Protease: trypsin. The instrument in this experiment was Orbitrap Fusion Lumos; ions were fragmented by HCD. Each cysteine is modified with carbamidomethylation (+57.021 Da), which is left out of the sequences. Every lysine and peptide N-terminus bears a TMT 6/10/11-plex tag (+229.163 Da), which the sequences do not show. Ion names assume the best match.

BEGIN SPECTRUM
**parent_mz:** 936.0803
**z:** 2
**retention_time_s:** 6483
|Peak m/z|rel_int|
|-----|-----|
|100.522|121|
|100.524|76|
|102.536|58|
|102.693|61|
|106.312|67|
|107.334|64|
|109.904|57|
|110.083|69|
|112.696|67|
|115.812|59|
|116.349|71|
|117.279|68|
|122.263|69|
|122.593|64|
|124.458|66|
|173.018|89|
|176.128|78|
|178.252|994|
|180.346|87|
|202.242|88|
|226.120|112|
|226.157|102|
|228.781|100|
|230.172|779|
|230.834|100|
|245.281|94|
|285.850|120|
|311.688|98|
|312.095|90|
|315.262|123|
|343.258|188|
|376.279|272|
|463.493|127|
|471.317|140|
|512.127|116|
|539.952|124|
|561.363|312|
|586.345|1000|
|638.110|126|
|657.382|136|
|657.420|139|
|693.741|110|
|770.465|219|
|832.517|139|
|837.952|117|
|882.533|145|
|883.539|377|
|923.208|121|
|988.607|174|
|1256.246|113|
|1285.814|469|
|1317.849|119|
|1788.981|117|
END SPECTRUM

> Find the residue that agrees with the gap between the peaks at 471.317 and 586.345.
With a residue mass of 115.027, asparagine (N) with deamidation matches the gap of 115.028.

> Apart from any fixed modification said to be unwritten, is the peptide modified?
Reportable modification: yes; deamidation on N4.

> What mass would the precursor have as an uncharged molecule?
(m/z − 1.00728) × 2 = 1870.146 Da.

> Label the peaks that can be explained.
230.172,whole tag
315.262,a1
343.258,b1
376.279,y1
471.317,b3
561.363,y3
586.345,b4
657.382,b5
770.465,b6
832.517,y6
988.607,y8
1285.814,y11

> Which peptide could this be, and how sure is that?
LGAN(+0.98)AILGVSLANAK
Match confidence: near certain

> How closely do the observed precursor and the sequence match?
We calculate m/z 936.0719, so the error is +8.9 ppm.

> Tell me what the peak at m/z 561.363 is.
Ion y3 is the peak at m/z 561.363: the last 3 residues (NAK), charge 1+.